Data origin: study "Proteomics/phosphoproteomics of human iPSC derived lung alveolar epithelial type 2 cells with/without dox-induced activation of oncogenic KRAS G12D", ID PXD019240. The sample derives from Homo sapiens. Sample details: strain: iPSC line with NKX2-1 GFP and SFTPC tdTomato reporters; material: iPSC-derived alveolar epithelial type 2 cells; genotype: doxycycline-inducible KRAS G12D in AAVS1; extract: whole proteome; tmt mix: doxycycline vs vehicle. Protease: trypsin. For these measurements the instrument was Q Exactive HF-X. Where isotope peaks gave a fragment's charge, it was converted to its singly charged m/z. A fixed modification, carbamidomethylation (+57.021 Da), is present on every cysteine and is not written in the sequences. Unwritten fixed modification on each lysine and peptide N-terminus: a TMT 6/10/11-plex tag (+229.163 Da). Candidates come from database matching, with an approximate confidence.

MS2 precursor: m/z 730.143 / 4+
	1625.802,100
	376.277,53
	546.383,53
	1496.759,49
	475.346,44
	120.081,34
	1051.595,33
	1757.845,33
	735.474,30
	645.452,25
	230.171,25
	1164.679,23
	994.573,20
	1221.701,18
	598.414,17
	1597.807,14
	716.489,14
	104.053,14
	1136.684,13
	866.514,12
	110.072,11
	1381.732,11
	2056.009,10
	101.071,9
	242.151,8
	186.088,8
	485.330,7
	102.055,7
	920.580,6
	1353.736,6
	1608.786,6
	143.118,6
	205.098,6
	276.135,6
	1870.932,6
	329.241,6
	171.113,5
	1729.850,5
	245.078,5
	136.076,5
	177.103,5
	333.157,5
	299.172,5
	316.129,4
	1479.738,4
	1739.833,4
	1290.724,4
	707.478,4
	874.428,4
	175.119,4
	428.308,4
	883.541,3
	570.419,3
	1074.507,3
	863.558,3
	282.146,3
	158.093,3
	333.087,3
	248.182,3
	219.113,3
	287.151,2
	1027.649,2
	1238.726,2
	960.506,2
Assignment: VVGIHMQGLGCDEMLQGFAVAVK
How sure: 0.99
Modified residues: only the fixed ones | Elemental formula: C123[13C]8H215N31[15N]2O35S3 | Backbone bonds with an ion: 20 of 22 | From protein: Glutathione reductase, mitochondrial (GSR, P00390) | Order not shown by the fragments: M14-Q16
Peak assignments: 101.071 (Imm-Q); 102.055 (Imm-E); 104.053 (Imm-M); 110.072 (Imm-H); 120.081 (Imm-F); 143.118 (GI-CO internal); 158.093 (QG-CO internal); 171.113 (GI internal); 177.103 (GF-CO internal); 186.088 (QG internal); 205.098 (GF internal); 219.113 (FA internal); 230.171 (intact tag); 242.151 (LQ internal); 245.078 (DE internal); 276.135 (GFA internal); 299.172 (QGL internal); 329.241 (b1); 333.087 (GCD internal); 333.157 (QGF internal); 376.277 (y1); 428.308 (b2); 475.346 (y2); 485.330 (b3); 546.383 (y3); 570.419 (a4); 598.414 (b4); 645.452 (y4); 707.478 (a5); 716.489 (y5); 735.474 (b5); 863.558 (y6); 866.514 (b6); 920.580 (y7); 994.573 (b7); 1051.595 (b8); 1136.684 (a9); 1164.679 (b9); 1221.701 (b10); 1353.736 (a11); 1381.732 (b11); 1479.738 (b12-NH3); 1496.759 (b12); 1597.807 (a13); 1608.786 (b13-NH3); 1625.802 (b13)